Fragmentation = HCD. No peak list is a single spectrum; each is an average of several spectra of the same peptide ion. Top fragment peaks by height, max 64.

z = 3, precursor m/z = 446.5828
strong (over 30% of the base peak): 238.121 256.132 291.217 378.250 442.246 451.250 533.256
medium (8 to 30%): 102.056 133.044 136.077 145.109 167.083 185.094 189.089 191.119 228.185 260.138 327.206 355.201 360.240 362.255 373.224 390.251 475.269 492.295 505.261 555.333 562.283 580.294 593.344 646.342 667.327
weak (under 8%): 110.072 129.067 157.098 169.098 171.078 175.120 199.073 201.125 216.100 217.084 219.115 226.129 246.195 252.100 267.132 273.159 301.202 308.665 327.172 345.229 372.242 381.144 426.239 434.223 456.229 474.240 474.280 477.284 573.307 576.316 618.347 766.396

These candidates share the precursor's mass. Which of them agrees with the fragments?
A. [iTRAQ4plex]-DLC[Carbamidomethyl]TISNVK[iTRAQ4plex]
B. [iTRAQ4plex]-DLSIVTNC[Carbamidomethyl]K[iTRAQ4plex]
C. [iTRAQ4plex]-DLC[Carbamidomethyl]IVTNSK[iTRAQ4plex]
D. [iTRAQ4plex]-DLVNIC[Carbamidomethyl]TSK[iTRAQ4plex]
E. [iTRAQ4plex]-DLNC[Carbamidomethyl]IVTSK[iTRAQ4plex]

Option: C; peptide: [iTRAQ4plex]-DLC[Carbamidomethyl]IVTNSK[iTRAQ4plex]. Totals of matched b and y ions: 4 for A, 5 for B, 8 for C, 4 for D and 5 for E.

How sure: 99%
Fragment assignments: immonium C(cam) at 133.04, intact tag at 145.11, b1+ at 260.14, y1+ at 291.22, a2+ at 345.23, y2-H2O+ at 360.24, b2+ at 373.22, y2+ at 378.25, internal C[Carbamidomethyl]IVT at 474.24, y3-H2O+ at 474.28, y3-NH3+ at 475.27, y3+ at 492.30, a3+ at 505.26, b3+ at 533.26, y4-NH3+ at 576.32, y4+ at 593.34, a4+ at 618.35, b4+ at 646.34